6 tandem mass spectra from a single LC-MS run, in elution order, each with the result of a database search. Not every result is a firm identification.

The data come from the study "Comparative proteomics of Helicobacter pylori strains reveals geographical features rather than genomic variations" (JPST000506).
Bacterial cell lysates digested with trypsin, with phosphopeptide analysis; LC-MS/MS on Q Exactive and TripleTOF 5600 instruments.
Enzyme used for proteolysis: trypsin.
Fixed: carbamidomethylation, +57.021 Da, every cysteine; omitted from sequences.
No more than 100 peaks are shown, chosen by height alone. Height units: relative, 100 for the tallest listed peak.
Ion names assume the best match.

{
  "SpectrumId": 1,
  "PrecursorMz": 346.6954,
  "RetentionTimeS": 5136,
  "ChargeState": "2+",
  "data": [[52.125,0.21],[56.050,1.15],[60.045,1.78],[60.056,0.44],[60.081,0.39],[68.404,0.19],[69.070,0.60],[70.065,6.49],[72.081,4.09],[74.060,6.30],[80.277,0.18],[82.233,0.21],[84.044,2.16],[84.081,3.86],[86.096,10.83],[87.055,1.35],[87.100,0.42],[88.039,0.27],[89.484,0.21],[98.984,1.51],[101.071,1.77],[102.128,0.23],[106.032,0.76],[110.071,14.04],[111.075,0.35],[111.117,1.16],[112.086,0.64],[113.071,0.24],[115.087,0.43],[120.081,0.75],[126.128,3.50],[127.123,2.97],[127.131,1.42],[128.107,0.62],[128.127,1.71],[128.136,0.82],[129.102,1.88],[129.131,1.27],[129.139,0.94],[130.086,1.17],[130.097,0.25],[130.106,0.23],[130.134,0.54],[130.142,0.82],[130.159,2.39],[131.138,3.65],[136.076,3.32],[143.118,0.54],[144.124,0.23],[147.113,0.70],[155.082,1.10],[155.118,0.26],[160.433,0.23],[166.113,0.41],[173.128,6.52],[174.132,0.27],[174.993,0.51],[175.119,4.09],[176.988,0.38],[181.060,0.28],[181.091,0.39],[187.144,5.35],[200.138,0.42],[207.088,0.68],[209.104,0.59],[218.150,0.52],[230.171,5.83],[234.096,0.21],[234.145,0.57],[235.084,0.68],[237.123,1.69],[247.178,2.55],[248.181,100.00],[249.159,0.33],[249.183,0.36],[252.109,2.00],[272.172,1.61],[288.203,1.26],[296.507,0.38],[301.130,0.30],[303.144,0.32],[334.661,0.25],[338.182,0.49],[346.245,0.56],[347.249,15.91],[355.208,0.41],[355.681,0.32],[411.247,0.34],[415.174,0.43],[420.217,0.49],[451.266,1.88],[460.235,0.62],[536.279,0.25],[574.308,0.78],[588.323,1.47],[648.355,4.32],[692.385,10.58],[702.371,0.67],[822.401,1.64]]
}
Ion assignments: -
Proposed peptide: not identified
Measured neutral mass: 691.376 Da

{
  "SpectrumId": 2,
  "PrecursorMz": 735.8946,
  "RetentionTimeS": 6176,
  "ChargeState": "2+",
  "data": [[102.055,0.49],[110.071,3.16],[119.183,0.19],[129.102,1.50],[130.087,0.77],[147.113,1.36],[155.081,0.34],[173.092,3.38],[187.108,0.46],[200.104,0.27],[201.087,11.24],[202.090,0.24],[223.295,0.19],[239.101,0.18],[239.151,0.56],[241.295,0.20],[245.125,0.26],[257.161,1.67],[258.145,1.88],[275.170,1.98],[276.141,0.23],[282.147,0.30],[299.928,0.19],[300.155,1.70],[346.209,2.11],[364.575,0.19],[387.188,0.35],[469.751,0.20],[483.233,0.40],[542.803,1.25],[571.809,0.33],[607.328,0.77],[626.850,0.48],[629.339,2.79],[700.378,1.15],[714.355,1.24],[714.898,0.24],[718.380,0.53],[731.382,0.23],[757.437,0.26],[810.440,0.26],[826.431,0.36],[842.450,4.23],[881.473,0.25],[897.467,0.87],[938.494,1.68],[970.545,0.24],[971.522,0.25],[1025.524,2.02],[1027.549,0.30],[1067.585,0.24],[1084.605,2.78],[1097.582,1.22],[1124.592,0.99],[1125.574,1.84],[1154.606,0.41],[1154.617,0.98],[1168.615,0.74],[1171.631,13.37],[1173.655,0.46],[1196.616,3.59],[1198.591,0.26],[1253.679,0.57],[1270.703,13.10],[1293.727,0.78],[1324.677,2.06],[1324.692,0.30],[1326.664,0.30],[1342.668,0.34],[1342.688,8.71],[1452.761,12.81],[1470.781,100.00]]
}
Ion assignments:
147.11: y1
275.17: y2
346.21: y3
629.34: y5
757.44: y6
970.55: y8
1084.61: y10
542.80: y10 2+
1171.63: y11
1270.70: y12
700.38: y13 2+
201.09: b2
300.16: b3
387.19: b4
714.36: b8
842.45: b9
1125.57: b11
1196.62: b12
1324.68: b13
129.10: y1-H2O
130.09: y1-NH3
257.16: y2-H2O
258.15: y2-NH3
1067.59: y10-NH3
1154.61: y11-NH3
1253.68: y12-NH3
626.85: y12-H2O 2+
282.15: b3-H2O
173.09: a2
1097.58: a11
1168.62: a12
1470.78: precursor
483.23: internal PWAQ
102.06: immonium E
202.09: b2 13C
Proposed peptide: AEVSGGGRKPWAQK (confidence 0.99)
Precursor error: +0.5 ppm
Cleavages seen: 10 of 13
Measured neutral mass: 1469.775 Da

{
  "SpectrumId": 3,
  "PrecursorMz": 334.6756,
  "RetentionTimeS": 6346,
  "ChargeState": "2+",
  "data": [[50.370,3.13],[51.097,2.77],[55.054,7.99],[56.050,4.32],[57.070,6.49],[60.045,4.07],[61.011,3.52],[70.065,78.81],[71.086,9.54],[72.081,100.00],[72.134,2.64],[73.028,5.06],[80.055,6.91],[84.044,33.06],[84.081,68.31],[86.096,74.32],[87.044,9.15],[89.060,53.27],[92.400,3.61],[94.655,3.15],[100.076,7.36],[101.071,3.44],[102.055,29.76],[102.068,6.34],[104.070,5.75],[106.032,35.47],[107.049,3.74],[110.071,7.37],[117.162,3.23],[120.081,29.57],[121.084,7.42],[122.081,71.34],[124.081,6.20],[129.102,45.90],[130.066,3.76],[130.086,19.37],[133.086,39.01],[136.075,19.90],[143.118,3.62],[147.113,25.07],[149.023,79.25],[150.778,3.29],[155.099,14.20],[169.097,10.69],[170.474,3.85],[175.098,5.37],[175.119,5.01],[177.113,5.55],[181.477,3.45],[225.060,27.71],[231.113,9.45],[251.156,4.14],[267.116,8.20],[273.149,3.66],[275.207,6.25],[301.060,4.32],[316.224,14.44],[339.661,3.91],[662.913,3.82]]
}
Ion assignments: -
Proposed peptide: not identified
Measured neutral mass: 667.337 Da

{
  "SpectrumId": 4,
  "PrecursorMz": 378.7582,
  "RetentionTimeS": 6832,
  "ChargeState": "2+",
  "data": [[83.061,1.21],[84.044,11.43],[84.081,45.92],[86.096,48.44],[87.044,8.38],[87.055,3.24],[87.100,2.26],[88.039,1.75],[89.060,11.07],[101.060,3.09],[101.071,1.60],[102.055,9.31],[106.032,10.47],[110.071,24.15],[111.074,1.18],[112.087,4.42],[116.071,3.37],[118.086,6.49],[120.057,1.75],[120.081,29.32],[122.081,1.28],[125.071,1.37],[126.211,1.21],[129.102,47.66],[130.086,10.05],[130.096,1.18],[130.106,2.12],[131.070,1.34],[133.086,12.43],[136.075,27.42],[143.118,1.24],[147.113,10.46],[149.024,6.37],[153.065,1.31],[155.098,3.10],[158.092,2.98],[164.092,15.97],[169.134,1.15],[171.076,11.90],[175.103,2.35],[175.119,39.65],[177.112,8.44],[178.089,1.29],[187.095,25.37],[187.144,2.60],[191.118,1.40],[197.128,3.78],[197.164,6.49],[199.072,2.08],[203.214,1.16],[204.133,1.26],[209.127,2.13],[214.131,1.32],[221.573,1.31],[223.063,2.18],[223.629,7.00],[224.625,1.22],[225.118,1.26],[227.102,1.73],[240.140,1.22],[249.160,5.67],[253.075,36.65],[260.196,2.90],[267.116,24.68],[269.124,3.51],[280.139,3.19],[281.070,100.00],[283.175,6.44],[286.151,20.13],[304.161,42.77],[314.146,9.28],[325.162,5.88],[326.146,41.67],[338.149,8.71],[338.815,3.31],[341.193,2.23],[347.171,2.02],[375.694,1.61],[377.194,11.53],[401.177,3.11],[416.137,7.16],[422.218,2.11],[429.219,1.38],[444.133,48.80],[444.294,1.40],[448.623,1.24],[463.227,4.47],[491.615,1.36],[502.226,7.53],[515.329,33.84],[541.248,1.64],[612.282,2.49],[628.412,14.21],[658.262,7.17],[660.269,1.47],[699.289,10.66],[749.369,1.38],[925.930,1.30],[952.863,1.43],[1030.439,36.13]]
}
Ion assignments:
175.12: y1
444.29: y4
515.33: y5
628.41: y6
158.09: y1-NH3
214.13: y2-H2O
84.08: immonium K-NH3
86.10: immonium L/I
112.09: immonium R-NH3
87.10: immonium L/I 13C
Proposed peptide: KIAVIGR (confidence 0.65)
Measured neutral mass: 755.502 Da

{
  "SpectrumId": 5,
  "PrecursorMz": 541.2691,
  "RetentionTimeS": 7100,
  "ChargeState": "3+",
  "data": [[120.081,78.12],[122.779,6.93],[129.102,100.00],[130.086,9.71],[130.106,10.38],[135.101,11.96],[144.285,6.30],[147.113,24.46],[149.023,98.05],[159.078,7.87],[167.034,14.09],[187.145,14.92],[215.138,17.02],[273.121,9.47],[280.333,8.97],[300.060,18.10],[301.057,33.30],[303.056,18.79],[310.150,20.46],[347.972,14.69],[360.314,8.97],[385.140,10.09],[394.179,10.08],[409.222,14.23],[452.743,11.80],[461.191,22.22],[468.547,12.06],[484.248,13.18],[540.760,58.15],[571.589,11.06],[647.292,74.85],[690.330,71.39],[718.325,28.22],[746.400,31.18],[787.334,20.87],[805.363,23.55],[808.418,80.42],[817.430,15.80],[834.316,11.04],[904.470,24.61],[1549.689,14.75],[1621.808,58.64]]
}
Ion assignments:
147.11: y1
746.40: y7
817.43: y8
409.22: y8 2+
904.47: y9
452.74: y9 2+
484.25: y14 3+
647.29: b7
718.33: b8
805.36: b9
129.10: y1-H2O
130.09: y1-NH3
787.33: b9-H2O
394.18: b9-H2O 2+
690.33: a8
273.12: internal SAGG
120.08: immonium F
130.11: y1-H2O 13C
Proposed peptide: GGGRGDFASAGGKDIEK (confidence 0.90)
Precursor error: -0.1 ppm
Cleavages seen: 6 of 16
Measured neutral mass: 1620.785 Da

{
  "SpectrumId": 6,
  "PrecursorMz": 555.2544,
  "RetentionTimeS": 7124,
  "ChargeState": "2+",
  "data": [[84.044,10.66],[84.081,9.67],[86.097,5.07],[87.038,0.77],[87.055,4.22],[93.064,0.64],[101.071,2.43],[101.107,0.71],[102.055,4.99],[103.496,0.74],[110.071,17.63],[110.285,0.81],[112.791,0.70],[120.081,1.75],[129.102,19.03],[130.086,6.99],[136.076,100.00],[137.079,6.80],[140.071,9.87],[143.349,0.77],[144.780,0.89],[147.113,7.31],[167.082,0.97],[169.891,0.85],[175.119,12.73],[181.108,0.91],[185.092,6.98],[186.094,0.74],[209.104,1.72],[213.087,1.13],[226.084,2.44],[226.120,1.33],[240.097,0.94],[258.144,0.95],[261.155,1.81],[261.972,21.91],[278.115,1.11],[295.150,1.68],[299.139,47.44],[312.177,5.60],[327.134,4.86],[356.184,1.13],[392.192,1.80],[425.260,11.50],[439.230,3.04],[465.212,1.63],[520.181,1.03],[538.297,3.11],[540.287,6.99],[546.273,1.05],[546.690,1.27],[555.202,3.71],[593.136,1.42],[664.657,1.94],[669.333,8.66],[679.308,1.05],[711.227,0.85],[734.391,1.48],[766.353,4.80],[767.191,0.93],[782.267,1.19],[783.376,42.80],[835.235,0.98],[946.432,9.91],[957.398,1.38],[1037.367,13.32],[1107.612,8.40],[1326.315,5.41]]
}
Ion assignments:
175.12: y1
312.18: y2
425.26: y3
540.29: y4
669.33: y5
783.38: y6
392.19: y6 2+
946.43: y7
327.13: b2
295.15: y2-NH3
766.35: y6-NH3
465.21: y7-NH3 2+
299.14: a2
278.12: internal YN
84.04: immonium E-H2O
86.10: immonium L/I
87.06: immonium N
102.06: immonium E
110.07: immonium H
136.08: immonium Y
137.08: immonium Y 13C
Proposed peptide: YYNEDIHR (confidence 0.99)
Precursor error: +0.4 ppm
Cleavages seen: 7 of 7
Measured neutral mass: 1108.494 Da